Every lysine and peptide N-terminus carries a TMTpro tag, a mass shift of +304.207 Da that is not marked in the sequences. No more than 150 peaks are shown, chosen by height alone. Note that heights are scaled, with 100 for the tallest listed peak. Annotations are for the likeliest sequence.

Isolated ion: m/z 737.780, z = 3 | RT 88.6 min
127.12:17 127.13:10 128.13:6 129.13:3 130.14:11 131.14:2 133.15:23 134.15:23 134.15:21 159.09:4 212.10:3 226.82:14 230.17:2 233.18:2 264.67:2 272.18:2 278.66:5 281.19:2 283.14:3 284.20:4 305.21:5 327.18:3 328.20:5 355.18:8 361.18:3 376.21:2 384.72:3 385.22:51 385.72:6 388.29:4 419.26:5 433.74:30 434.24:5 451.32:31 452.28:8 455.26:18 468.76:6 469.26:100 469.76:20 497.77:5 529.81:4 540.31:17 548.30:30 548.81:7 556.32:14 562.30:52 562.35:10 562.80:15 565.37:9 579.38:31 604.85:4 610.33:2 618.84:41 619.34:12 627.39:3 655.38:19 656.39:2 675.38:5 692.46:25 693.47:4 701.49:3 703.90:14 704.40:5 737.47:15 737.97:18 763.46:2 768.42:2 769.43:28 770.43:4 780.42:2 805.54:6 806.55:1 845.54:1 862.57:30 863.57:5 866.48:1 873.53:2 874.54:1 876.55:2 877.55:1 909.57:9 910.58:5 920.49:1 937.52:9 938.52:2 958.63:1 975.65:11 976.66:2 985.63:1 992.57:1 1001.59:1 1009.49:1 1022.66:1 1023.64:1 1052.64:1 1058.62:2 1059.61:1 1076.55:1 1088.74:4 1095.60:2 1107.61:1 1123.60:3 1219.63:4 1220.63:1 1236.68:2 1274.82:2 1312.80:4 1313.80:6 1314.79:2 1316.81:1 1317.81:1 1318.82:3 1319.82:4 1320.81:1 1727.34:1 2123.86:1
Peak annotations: 127.12 -> tag reporter, 127.13 -> tag reporter, 128.13 -> tag reporter, 129.13 -> tag reporter, 130.14 -> tag reporter, 131.14 -> tag reporter, 133.15 -> tag reporter, 134.15 -> tag reporter, 134.15 -> tag reporter, 159.09 -> Imm-W, 212.10 -> int. NP, 278.66 -> b2 2+, 283.14 -> int. NPA, 284.20 -> int. LIG, 305.21 -> intact tag, 328.20 -> b3 2+, 355.18 -> int. PAW, 376.21 -> b4-H2O 2+, 385.22 -> b4 2+, 385.72 -> b4 2+ 13C, 419.26 -> b1, 433.74 -> b5 2+, 434.24 -> b5 2+ 13C, 451.32 -> y1, 469.26 -> b6 2+, 469.76 -> b6 2+ 13C, 556.32 -> b2, 562.30 -> b7 2+, 562.35 -> y2-NH3, 562.80 -> b7 2+ 13C, 579.38 -> y2, 610.33 -> b8-NH3 2+, 618.84 -> b8 2+, 619.34 -> b8 2+ 13C, 627.39 -> a3, 655.38 -> b3, 656.39 -> b3 13C, 675.38 -> b9 2+, 692.46 -> y3, 693.47 -> y3 13C, 703.90 -> b10 2+, 704.40 -> b10 2+ 13C, 769.43 -> b4, 770.43 -> b4 13C, 805.54 -> y4, 806.55 -> y4 13C, 845.54 -> y5-NH3, 862.57 -> y5, 863.57 -> y5 13C, 866.48 -> b5, 920.49 -> b6-NH3, 937.52 -> b6, 938.52 -> b6 13C, 958.63 -> y6-NH3, 975.65 -> y6, 976.66 -> y6 13C, 1088.74 -> y7, 1095.60 -> a7, 1123.60 -> b7, 1236.68 -> b8, 1274.82 -> y8
Rank 1: NHVNPAWLIGLLQK
Confidence: 99%
PTMs: only the fixed ones
Chemical formula: C91[13C]14H169N23[15N]4O24
Calculated mass: 2210.3185 Da
Share of listed intensity explained: 76%
Bond coverage: 13 of 13
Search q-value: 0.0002
Order taken from the database: none

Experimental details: Digestion: trypsin. Spectra from Orbitrap Fusion Lumos.